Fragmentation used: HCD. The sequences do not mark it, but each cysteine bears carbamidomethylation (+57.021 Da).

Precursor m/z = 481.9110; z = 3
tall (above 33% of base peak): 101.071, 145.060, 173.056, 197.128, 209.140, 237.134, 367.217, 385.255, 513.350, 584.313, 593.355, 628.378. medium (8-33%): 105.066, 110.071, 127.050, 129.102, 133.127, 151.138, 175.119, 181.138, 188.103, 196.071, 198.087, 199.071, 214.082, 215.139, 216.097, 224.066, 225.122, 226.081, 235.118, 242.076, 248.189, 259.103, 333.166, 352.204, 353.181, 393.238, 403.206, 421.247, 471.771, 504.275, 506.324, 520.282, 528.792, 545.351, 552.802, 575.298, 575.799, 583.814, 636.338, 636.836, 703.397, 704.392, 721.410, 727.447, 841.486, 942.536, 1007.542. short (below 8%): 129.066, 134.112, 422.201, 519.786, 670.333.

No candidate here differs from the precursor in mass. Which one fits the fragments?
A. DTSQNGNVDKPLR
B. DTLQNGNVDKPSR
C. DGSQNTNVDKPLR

DGSQNTNVDKPLR, candidate C. b and y ions matched in the spectrum: 7 for A, 1 for B and 12 for C.

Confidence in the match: almost certain
Fragment assignments:
175.12,y(1)
385.26,y(3)
513.35,y(4)
628.38,y(5)
727.45,y(6)
841.49,y(7)
421.25,y(7)²⁺
942.54,y(8)
471.77,y(8)²⁺
528.79,y(9)²⁺
636.34,y(11)²⁺
173.06,b(2)
519.79,y(9)-H2O²⁺
520.28,y(9)-NH3²⁺
583.81,y(10)-H2O²⁺
584.31,y(10)-NH3²⁺
242.08,b(3)-H2O
145.06,a(2)
101.07,Q immonium
636.84,y(11)²⁺ iso1